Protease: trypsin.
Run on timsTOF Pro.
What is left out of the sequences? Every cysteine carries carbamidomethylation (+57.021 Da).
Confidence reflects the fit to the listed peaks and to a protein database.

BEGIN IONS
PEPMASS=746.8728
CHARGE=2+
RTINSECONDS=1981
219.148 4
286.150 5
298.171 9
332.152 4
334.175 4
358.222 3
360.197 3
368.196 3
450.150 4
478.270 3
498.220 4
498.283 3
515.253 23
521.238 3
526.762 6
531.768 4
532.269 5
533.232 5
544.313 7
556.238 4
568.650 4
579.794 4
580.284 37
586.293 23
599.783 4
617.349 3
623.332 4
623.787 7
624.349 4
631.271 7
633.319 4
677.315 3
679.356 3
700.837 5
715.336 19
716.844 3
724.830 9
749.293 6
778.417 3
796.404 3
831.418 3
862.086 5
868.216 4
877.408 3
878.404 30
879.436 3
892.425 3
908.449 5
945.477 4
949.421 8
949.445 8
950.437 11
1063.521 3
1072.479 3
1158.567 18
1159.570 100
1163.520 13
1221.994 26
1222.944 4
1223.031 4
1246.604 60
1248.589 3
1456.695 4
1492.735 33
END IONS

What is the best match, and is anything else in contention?
FVSPIAYQ(+0.98)APQDR - 99%

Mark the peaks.
- a2, 219.148
- b3, 334.175
- y4, 515.253
- y9^2, 531.768
- y9^2 M+1, 532.269
- b5, 544.313
- y10^2, 580.284
- y5, 586.293
- y6, 715.336
- b7, 778.417
- y7, 878.404
- y8, 949.445
- y10, 1159.570
- y11, 1246.604
- p, 1492.735

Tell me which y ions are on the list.
y4, y5, y6, y7, y8, y9, y10 and y11.